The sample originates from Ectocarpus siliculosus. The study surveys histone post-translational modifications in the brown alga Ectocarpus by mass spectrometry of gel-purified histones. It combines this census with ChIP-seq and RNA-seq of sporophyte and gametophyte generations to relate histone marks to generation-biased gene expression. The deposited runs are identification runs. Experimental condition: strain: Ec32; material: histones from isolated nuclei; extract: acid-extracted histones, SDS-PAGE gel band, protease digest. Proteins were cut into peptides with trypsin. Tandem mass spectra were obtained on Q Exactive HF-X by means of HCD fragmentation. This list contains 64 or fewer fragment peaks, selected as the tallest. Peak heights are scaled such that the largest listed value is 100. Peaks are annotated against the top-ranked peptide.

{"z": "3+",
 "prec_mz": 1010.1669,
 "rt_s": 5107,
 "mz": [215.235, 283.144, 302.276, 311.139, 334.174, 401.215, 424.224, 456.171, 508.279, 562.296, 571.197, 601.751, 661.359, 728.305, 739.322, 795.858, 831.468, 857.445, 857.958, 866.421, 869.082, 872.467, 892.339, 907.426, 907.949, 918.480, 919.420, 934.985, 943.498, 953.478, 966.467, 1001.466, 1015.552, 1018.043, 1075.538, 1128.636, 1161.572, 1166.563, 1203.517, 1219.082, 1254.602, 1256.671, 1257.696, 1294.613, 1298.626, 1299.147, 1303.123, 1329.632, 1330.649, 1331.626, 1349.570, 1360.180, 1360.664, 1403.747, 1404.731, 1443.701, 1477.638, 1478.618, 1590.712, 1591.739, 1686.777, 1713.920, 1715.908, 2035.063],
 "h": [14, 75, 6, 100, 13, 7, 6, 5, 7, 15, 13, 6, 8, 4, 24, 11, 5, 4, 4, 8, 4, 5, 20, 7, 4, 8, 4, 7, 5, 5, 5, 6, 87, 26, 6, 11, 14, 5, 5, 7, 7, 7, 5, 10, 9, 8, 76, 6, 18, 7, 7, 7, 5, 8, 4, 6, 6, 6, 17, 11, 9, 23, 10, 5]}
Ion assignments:
mz,ion
311.139,b2
1015.552,y11
1303.123,y26(2+)
283.144,a2
1018.043,y20(2+)
1713.920,y17
562.296,y6
1161.572,y23(2+)
571.197,internal PADGDD
1128.636,y12
1294.613,y26-NH3(2+)
1403.747,y14
661.359,y7
401.215,y4-NH3
1254.602,y25(2+)
508.279,y11(2+)
1219.082,y24(2+)
1256.671,y13
1075.538,y21(2+)
424.224,b3
831.468,y9
2035.063,y20
456.171,internal PADGD
Top hit: YFIPADGDDPSHPNVFQLPSGLVGSGSVR 0.99
Molecular formula: C136H202N36O43
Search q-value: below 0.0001
Precursor neutral mass: 3027.479 Da